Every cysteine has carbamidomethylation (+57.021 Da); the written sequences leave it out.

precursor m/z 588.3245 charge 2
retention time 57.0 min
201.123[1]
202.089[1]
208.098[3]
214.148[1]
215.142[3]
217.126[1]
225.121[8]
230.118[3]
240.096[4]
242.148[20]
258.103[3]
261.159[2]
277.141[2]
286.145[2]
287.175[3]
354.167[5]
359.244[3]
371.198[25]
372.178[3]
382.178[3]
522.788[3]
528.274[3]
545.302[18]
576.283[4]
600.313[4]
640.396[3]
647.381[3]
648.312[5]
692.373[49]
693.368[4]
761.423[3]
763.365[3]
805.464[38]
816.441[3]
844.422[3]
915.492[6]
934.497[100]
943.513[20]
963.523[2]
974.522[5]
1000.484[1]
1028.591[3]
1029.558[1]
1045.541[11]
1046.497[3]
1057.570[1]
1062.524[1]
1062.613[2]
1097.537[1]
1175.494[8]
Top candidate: LQEIFGEAIR
Match probability: 99%
Could also be: none in contention
Modified residues: none | Molecular formula: C53H86N14O16 | Mass error: -0.1 ppm | Explained intensity: 68% | Bond coverage: 5 of 9 | Precursor neutral mass: 1174.634 Da | Order not shown by the fragments: L1-Q2, G6-E7, A8-R10
Peak identities:
201.123[1] [unknown]
202.089[1] [unknown]
208.098[3] [unknown]
214.148[1] [unknown]
215.142[3] [unknown]
217.126[1] [unknown]
225.121[8] [b2-NH3+]
230.118[3] [unknown]
240.096[4] [unknown]
242.148[20] [b2+]
258.103[3] [unknown]
261.159[2] [internal IF]
277.141[2] [unknown]
286.145[2] [unknown]
287.175[3] [unknown]
354.167[5] [b3-NH3+]
359.244[3] [y3+]
371.198[25] [b3+]
372.178[3] [unknown]
382.178[3] [unknown]
522.788[3] [unknown]
528.274[3] [y5-NH3+]
545.302[18] [y5+]
576.283[4] [unknown]
600.313[4] [unknown]
640.396[3] [unknown]
647.381[3] [unknown]
648.312[5] [unknown]
692.373[49] [y6+]
693.368[4] [unknown]
761.423[3] [unknown]
763.365[3] [unknown]
805.464[38] [y7+]
816.441[3] [unknown]
844.422[3] [unknown]
915.492[6] [unknown]
934.497[100] [y8+]
943.513[20] [unknown]
963.523[2] [unknown]
974.522[5] [unknown]
1000.484[1] [unknown]
1028.591[3] [unknown]
1029.558[1] [unknown]
1045.541[11] [y9-NH3+]
1046.497[3] [unknown]
1057.570[1] [unknown]
1062.524[1] [unknown]
1062.613[2] [unknown]
1097.537[1] [unknown]
1175.494[8] [unknown]

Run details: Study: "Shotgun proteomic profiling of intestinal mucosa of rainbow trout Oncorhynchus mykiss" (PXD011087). organism=Oncorhynchus mykiss. Recorded for this sample: material: posterior intestinal mucosa; treatment: Yersinia ruckeri biotype 1 (CSF007-82) bath exposure; time: 3 days post exposure; extract: FASP tryptic digest. Digest: trypsin. The spectra were recorded on TripleTOF 5600.